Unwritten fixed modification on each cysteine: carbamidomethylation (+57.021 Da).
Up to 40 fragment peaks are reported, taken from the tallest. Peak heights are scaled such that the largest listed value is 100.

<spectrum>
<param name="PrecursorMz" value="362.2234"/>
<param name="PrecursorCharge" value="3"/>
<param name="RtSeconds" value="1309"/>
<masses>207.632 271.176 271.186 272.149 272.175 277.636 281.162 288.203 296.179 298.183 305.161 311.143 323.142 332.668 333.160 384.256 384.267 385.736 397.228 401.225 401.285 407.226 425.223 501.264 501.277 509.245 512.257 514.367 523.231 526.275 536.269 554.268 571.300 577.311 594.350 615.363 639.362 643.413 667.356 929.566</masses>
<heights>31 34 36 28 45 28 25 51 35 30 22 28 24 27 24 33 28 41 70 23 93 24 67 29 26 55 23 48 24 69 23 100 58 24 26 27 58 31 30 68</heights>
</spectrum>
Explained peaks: 271.176 (y2-NH3), 277.636 (b4-NH3²⁺), 288.203 (y2), 296.179 (b2-NH3), 384.256 (y3-NH3), 401.285 (y3), 425.223 (b3-NH3), 514.367 (y4), 554.268 (b4-NH3), 571.300 (b4), 643.413 (y5), 667.356 (b5-NH3)
Hits:
1) RREELLLR (0.99)
Modified residues: none
Formula: C46H85N17O13
Precursor mass error: -2.7 ppm
Explained intensity: 39%
Bonds covered: 4 of 7
Protein: Zinc dependent phospholipase C/S1-P1 nuclease-family protein (CCNA_01183, A0A0H3C6P5)
Protein positions: 172-179

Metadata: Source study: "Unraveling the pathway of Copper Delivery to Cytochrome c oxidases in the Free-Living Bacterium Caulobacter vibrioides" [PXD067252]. Taxon: Caulobacter vibrioides NA1000. The sample: strain: NA1000; material: whole cells. The proteins had been digested by trypsin. Mass spectrometer used: timsTOF Pro.